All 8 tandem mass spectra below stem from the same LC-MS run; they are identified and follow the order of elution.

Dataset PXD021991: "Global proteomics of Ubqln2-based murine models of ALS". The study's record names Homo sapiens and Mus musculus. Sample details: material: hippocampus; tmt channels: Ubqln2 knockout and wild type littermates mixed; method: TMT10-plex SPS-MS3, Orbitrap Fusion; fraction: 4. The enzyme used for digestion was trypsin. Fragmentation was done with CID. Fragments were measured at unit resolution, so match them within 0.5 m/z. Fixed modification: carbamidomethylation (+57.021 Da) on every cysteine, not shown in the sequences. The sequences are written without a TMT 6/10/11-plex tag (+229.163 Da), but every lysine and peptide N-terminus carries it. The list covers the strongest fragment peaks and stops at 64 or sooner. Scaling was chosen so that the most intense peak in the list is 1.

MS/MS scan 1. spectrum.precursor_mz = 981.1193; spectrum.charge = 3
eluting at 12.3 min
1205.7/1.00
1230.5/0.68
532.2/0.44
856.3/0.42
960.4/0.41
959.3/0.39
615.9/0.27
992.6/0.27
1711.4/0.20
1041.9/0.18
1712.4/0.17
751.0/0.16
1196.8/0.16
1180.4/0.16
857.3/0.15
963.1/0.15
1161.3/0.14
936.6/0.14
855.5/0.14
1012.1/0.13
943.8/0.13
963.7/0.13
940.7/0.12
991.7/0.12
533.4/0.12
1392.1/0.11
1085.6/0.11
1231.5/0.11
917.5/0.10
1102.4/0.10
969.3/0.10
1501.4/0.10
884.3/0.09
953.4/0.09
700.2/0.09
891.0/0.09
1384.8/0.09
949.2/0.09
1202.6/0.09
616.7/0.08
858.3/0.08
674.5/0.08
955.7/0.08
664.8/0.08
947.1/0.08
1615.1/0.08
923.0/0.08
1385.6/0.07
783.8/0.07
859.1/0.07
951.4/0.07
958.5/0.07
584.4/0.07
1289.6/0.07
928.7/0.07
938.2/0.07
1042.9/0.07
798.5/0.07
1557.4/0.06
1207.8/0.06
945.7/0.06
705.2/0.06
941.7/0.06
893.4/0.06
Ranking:
1) RQQQETTEPGGPGGGASDTGGPDGGGGER 90%
Cleavages seen: 8 of 28
Assignments:
* 532.2 = y6
* 615.9 = b8²⁺
* 751.0 = y18²⁺
* 855.5 = b15²⁺
* 856.3 = y21²⁺
* 891.0 = b16²⁺
* 959.3 = y11
* 991.7 = b18²⁺
* 1161.3 = y13
* 1202.6 = a8
* 1205.7 = b23²⁺
* 1230.5 = b8
* 1231.5 = b8 13C
* 1289.6 = y15
* 1557.4 = y19
* 1711.4 = y21
* 1712.4 = y21 13C

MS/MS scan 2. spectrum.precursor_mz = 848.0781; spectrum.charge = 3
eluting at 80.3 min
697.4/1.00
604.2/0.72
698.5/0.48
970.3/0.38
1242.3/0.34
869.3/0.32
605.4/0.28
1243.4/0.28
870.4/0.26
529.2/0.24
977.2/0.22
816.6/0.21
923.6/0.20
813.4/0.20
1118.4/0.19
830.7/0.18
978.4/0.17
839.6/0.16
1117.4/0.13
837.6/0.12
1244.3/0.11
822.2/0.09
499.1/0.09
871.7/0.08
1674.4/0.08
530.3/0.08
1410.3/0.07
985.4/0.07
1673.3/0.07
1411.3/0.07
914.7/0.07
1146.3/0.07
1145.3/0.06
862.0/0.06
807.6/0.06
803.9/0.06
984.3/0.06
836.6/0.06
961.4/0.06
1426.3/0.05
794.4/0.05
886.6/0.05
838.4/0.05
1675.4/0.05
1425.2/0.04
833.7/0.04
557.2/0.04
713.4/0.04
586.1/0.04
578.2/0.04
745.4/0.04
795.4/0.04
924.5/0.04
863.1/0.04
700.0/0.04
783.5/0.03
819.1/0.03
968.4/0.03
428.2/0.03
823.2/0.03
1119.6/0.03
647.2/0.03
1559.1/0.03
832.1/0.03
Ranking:
1) EAVPAPPPEPESQDPPAPSQDAS 90%
Cleavages seen: 6 of 22
Assignments:
* 529.2 = b3
* 530.3 = b3 13C
* 586.1 = y6-H2O
* 604.2 = y6
* 605.4 = y6 13C
* 697.4 = b5
* 698.5 = b5 13C
* 794.4 = b6
* 837.6 = b14²⁺
* 869.3 = y9
* 970.3 = b17²⁺
* 984.3 = y10
* 1117.4 = b9 or b20-H2O²⁺

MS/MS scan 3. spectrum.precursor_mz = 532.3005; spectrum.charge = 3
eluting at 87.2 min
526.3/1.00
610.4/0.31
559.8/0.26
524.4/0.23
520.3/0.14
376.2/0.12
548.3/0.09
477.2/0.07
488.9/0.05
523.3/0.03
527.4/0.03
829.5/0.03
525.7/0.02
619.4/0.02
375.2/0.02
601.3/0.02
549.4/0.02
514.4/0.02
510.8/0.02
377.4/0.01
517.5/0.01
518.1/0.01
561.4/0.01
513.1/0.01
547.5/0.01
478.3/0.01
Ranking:
1) ADQGLDFAATK 99%
Cleavages seen: 5 of 10
Assignments:
* 376.2 = y1
* 377.4 = y1 13C
* 477.2 = y2
* 478.3 = y2 13C
* 524.4 = b8²⁺
* 548.3 = y3
* 549.4 = y3 13C
* 559.8 = b9²⁺
* 610.4 = b10²⁺
* 619.4 = y4
* 829.5 = b6

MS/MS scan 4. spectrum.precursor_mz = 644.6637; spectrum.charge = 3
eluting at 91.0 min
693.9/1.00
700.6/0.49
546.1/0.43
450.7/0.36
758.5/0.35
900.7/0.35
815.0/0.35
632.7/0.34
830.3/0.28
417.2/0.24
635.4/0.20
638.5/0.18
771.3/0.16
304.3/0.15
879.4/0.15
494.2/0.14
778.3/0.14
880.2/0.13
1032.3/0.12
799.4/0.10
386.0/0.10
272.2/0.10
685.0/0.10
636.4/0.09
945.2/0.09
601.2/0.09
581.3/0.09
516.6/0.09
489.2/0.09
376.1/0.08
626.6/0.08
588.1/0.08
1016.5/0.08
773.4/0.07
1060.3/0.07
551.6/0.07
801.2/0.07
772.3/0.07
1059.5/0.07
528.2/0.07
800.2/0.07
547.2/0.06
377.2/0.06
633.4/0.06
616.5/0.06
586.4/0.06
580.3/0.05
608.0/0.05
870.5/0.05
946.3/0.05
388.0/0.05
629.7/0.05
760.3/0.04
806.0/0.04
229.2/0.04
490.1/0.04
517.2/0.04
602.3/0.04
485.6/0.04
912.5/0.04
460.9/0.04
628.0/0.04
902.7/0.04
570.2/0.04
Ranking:
1) ELEVAESDGQVELER 99%
Cleavages seen: 11 of 14
Assignments:
* 304.3 = y2
* 417.2 = y3
* 450.7 = b6²⁺
* 494.2 = b7²⁺
* 516.6 = y9²⁺
* 528.2 = y4-H2O
* 546.1 = y4
* 547.2 = y4 13C
* 580.3 = b9²⁺
* 581.3 = y10²⁺
* 601.2 = b3
* 602.3 = b3 13C
* 635.4 = b10-H2O²⁺
* 685.0 = b11-H2O²⁺
* 693.9 = b11²⁺
* 700.6 = b4
* 758.5 = b12²⁺
* 771.3 = b5
* 772.3 = b5 13C
* 773.4 = y6
* 778.3 = y14-H2O²⁺
* 815.0 = b13²⁺
* 830.3 = y7
* 879.4 = b14²⁺
* 900.7 = b6
* 945.2 = y8
* 946.3 = y8 13C
* 1032.3 = y9

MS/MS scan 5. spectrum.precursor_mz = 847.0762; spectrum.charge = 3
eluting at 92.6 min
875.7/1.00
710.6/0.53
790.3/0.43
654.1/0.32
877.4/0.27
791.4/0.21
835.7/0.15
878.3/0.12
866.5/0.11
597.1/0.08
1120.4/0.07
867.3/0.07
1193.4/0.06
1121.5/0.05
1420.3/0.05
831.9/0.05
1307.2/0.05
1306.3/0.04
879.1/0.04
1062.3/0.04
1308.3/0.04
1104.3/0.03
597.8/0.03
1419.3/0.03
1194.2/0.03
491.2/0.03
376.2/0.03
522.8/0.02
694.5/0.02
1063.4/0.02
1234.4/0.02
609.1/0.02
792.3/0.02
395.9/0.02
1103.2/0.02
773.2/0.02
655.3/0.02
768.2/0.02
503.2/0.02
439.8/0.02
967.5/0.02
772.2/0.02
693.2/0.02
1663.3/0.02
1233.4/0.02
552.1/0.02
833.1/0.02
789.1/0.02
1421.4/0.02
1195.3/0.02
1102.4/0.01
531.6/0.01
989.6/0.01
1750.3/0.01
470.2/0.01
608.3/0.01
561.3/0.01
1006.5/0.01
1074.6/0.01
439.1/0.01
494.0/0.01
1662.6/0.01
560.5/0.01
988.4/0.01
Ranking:
1) TSPDTDSEMLIDQSPSDDK 99%
Cleavages seen: 8 of 18
Assignments:
* 376.2 = y1
* 395.9 = y5²⁺
* 491.2 = y2
* 597.1 = b9²⁺
* 654.1 = b10²⁺
* 710.6 = b11²⁺
* 790.3 = y5
* 791.4 = y5 13C
* 831.9 = b13²⁺
* 866.5 = b14-H2O²⁺
* 875.7 = b14²⁺
* 877.4 = y6
* 878.3 = y6 13C
* 1062.3 = b8
* 1063.4 = b8 13C
* 1120.4 = y8
* 1121.5 = y8 13C
* 1193.4 = b9

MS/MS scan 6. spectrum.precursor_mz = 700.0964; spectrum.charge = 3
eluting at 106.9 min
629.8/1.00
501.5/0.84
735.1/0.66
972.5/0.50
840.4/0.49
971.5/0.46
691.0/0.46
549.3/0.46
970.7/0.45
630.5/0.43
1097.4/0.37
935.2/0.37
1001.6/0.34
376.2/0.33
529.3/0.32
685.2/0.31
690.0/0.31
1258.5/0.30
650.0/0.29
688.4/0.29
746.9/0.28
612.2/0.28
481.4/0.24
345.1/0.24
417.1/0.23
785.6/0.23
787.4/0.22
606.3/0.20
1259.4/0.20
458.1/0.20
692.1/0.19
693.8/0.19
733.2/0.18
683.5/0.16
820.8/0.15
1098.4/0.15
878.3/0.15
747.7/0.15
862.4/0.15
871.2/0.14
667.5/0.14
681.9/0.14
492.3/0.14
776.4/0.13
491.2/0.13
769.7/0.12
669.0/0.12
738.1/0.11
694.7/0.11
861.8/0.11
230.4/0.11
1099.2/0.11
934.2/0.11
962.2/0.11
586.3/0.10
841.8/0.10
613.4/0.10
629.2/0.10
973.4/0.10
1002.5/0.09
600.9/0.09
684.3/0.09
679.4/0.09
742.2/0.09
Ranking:
1) DIATPIPAEEVKK 99%
Cleavages seen: 8 of 12
Assignments:
* 345.1 = b1
* 376.2 = y1
* 458.1 = b2 or y8³⁺
* 481.4 = y4²⁺
* 529.3 = b3
* 629.8 = y7²⁺
* 683.5 = b11²⁺
* 733.2 = y2
* 735.1 = y9²⁺
* 785.6 = y10²⁺
* 820.8 = y11²⁺
* 840.4 = b6
* 862.4 = b12²⁺
* 1258.5 = y7
* 1259.4 = y7 13C

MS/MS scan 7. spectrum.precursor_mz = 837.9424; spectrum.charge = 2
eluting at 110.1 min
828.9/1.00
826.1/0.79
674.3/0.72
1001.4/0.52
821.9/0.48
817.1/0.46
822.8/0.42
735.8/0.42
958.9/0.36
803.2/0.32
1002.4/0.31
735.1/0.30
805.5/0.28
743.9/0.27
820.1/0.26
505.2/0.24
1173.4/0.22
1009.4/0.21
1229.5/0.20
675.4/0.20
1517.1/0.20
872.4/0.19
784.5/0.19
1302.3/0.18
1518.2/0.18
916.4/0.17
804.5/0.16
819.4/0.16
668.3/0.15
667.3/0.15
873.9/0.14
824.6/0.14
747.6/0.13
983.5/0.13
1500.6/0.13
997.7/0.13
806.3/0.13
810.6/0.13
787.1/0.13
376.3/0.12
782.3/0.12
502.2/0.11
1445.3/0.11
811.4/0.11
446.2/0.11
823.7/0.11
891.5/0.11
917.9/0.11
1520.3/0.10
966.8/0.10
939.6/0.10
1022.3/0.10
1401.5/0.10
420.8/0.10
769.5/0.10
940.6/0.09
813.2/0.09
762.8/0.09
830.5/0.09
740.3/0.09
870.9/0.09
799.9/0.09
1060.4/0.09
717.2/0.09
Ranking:
1) SELDELQEEVVR 99%
Cleavages seen: 8 of 11
Assignments:
* 446.2 = b2
* 502.2 = y4
* 674.3 = b4
* 675.4 = b4 13C
* 803.2 = b5
* 828.9 = precursor-H2O²⁺
* 872.4 = y7
* 916.4 = b6
* 983.5 = y8-H2O
* 1001.4 = y8
* 1002.4 = y8 13C
* 1173.4 = b8
* 1229.5 = y10
* 1302.3 = b9
* 1401.5 = b10
* 1500.6 = b11

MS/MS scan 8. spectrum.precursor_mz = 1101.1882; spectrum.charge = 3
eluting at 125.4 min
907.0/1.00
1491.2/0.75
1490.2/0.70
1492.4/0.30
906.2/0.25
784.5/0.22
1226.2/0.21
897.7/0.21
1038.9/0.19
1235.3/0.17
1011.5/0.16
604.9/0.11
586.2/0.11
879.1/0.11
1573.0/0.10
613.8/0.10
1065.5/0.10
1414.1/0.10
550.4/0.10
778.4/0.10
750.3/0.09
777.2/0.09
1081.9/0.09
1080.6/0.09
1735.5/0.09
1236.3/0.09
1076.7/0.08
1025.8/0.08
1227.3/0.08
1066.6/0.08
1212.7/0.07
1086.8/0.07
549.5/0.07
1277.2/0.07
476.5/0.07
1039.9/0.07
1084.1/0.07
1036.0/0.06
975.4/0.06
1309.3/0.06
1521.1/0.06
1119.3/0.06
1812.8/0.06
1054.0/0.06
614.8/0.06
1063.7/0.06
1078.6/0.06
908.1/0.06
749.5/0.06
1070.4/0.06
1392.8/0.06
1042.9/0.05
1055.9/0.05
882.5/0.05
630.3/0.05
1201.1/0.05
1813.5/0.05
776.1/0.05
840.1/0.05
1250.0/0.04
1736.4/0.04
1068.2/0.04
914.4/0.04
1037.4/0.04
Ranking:
1) VFPGFPHSQPEDEDPSAGLGEEGSSGSLSR 90%
Cleavages seen: 10 of 29
Assignments:
* 613.8 = b9²⁺
* 630.3 = b4
* 750.3 = y8
* 777.2 = b5
* 784.5 = b12²⁺
* 879.1 = y9
* 906.2 = b14²⁺
* 1011.5 = b7
* 1038.9 = y21²⁺
* 1065.5 = y11
* 1066.6 = y11 13C
* 1080.6 = b8-H2O
* 1235.3 = y13
* 1236.3 = y13 13C